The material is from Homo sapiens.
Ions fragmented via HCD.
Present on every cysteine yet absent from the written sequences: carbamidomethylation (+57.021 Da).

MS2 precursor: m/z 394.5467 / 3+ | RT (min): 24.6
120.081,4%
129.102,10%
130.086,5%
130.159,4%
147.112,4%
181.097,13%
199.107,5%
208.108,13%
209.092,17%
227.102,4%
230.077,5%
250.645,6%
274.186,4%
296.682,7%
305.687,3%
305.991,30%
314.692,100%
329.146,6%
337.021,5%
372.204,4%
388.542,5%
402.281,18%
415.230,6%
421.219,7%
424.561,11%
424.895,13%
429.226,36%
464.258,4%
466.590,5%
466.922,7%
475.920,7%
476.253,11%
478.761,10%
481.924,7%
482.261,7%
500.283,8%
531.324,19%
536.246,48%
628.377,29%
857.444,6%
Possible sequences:
1) QPVGGDPEVRK (high)
Elemental formula: C50H84N16O17
Mass error: -1.5 ppm
Explained intensity: 69%
Protein's organism: Homo sapiens
Order not fixed by the main ion series: Q1-P2, V9-R10
Labelled peaks:
  129.102 y1-H2O
  130.086 y1-NH3
  147.112 y1
  199.107 int PE-CO
  208.108 b2-H2O
  209.092 b2-NH3
  227.102 int PE
  230.077 int GGD
  305.687 y5-H2O(2+)
  314.692 y5(2+)
  329.146 int VGGD
  372.204 y6(2+)
  388.542 p-H2O(3+)
  402.281 y3
  421.219 b5-H2O
  429.226 y8(2+)
  478.761 y9(2+)
  531.324 y4
  536.246 b6-H2O
  628.377 y5
  857.444 y8